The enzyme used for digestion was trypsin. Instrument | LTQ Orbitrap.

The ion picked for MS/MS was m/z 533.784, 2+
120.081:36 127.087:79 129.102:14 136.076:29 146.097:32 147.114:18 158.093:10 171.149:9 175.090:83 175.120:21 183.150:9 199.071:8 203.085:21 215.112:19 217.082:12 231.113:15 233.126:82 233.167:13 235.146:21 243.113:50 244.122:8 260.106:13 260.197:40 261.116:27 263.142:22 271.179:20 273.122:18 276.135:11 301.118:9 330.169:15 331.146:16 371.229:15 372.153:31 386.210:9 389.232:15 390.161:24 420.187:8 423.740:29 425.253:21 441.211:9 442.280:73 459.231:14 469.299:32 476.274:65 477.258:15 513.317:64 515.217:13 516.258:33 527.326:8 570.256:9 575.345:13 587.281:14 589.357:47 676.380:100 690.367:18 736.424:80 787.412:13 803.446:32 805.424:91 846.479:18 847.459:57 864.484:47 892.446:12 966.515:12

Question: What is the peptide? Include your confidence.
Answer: AMQFLSELK
P(correct): 99%

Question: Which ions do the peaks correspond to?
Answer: 120.081 is imm F, 129.102 is y1-18, 147.114 is y1, 175.090 is a2, 203.085 is b2, 260.197 is y2, 330.169 is LSE internal, 331.146 is b3, 371.229 is y3-18, 423.740 is y7-18^2+, 476.274 is y4, 589.357 is y5, 736.424 is y6, 846.479 is y7-18, 847.459 is y7-17, 864.484 is y7